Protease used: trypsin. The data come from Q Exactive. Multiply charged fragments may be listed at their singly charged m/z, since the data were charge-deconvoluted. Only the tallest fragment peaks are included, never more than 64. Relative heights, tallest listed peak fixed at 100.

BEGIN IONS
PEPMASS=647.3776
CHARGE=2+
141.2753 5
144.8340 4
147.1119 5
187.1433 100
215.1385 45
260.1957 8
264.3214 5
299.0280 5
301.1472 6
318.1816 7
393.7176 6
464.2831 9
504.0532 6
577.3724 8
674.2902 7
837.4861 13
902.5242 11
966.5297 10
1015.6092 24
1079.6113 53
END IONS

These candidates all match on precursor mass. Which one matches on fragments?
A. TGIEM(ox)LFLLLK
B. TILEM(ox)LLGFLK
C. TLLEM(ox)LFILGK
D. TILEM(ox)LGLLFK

Answer B: TILEM(ox)LLGFLK. Count of matched b and y ions: 2 for A, 8 for B, 6 for C and 6 for D.

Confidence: confident
Identified fragments:
| m/z | ion |
|---|---|
| 147.1119 | y1 |
| 260.1957 | y2 |
| 464.2831 | y4 |
| 577.3724 | y5 |
| 837.4861 | y7 |
| 966.5297 | y8 |
| 1079.6113 | y9 |
| 215.1385 | b2 |
| 902.5242 | y8-CH4SO |
| 1015.6092 | y9-CH4SO |
| 187.1433 | a2 |
| 318.1816 | internal LGF |